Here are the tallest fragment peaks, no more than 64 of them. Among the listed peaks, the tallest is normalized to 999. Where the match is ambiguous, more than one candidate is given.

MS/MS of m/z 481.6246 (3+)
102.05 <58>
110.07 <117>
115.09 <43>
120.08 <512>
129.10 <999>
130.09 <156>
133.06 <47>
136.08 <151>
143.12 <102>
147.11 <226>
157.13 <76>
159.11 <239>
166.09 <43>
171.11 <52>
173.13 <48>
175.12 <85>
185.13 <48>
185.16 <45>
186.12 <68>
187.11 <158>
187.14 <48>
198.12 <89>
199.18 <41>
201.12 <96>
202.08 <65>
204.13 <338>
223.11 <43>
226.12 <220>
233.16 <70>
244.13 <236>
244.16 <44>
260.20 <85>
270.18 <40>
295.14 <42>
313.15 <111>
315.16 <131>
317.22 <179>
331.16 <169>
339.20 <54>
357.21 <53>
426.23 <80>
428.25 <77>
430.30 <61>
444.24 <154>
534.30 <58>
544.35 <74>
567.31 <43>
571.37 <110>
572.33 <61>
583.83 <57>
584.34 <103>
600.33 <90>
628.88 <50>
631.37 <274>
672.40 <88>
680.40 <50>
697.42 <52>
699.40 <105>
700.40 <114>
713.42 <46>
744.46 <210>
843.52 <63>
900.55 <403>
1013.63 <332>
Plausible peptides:
  VSDKLGVISNLLGK (confidence 0.99)
Mods: none; Elemental formula: C64H115N17O20; Error: +1.1 ppm; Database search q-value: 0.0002; Observed mass: 1441.852 Da; Residues the ladder does not order: none
Fragment ions:
- y1-H2O, 129.10
- y1-NH3, 130.09
- y1, 147.11
- y3++, 159.11
- y2-H2O, 186.12
- b2, 187.11
- y2, 204.13
- int LGV, 270.18
- int SDK-H2O, 313.15
- int ISN, 315.16
- y3, 317.22
- int SDK, 331.16
- int DKL, 357.21
- int ISNL, 428.25
- y4, 430.30
- int SDKL, 444.24
- y5, 544.35
- y11++, 571.37
- a6, 572.33
- b6, 600.33
- y12++, 628.88
- y6, 631.37
- y13++, 672.40
- b7, 699.40
- y7, 744.46
- y8, 843.52
- y9, 900.55
- y10, 1013.63

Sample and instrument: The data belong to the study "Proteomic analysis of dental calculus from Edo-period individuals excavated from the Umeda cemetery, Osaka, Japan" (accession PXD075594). Recorded for this sample: organism: Homo sapiens; material: dental calculus (archaeological). Digested with trypsin. The fragmentation method was HCD, and the measurements were made on Q Exactive Plus.